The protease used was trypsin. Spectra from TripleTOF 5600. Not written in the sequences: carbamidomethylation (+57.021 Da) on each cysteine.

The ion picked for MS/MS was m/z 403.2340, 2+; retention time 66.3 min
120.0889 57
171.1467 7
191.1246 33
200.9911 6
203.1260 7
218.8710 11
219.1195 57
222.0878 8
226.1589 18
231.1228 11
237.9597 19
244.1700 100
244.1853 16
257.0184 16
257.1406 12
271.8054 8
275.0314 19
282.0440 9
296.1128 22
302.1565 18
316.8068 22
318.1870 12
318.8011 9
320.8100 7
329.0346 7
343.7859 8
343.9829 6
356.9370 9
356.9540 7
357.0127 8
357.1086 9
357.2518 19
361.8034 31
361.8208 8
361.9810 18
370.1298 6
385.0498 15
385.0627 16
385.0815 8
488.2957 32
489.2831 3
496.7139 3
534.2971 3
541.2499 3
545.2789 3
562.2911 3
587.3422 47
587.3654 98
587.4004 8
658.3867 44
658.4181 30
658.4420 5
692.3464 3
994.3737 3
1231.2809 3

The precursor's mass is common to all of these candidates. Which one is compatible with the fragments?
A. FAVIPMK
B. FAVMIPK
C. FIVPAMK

B fits best. In terms of matched b and y ions, the counts are 5 for A, 8 for B and 1 for C.

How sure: very high
Annotated peaks: y2 at 244.1700; y5 at 587.3654; b2 at 219.1195; y6 at 658.3867; a2 at 191.1246; y4 at 488.2957; y3 at 357.2518; y2-H2O at 226.1589; int. AVM at 302.1565; b3 at 318.1870; int. VM at 231.1228; int. VM-CO at 203.1260; b5 at 562.2911